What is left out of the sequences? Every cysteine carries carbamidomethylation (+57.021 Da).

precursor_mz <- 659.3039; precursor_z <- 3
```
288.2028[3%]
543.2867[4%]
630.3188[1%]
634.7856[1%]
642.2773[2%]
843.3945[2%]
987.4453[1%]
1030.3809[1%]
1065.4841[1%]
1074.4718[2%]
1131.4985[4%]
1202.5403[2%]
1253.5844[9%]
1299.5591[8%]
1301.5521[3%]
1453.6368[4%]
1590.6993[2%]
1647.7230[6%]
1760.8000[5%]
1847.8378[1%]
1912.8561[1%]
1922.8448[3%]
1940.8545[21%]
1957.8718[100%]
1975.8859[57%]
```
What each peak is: {"543.2867": "y5", "634.7856": "y13^2", "843.3945": "y8", "987.4453": "y10", "1074.4718": "y11", "1131.4985": "y12", "1301.5521": "b14-NH3", "1453.6368": "y15", "1590.6993": "y16", "1647.7230": "y17", "1760.8000": "y18", "1847.8378": "y19", "1975.8859": "p"}
Call: QSLGHGQHGSGSGQS(+27.99)PSPSR (confidence 15%); QSLGHGQHGSGS(+27.99)GQSPSPSR (confidence 10%)
Same sequence; the site is what is uncertain.
Observed mass: 1974.890 Da

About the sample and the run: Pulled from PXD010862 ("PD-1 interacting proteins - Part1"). Taxon: Mus musculus. Cleavage enzyme: trypsin. Source instrument: Orbitrap Fusion Lumos. Peaks come from MaxQuant's processed lists, in which most multiply charged fragments are given as 1+.